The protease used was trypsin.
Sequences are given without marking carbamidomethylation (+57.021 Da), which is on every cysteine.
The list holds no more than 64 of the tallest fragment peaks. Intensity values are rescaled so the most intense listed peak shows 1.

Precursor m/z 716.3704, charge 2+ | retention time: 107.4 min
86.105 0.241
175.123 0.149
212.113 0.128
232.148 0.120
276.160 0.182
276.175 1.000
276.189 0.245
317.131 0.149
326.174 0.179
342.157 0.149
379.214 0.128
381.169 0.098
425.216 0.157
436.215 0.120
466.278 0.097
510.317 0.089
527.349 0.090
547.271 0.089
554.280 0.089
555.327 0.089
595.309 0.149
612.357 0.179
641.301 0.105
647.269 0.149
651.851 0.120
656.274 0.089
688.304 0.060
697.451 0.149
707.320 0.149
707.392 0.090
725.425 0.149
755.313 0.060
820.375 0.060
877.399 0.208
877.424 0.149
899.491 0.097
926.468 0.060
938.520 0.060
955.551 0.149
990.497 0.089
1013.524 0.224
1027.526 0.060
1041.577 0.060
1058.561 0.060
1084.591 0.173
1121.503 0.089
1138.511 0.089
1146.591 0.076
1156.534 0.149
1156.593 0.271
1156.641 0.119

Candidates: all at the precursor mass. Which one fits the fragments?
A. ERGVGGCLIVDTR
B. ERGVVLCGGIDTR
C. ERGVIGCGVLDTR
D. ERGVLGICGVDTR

D, i.e. ERGVLGICGVDTR.

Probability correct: 0.99
Matched peaks: int(CGV) (317.131), b4-NH3 (425.216), b5 (555.327), b6-NH3 (595.309), b6 (612.357), y12²⁺ (651.851), y6 (707.320), b7 (725.425), y8 (877.424), y9 (990.497), y11 (1146.591), b11 (1156.593)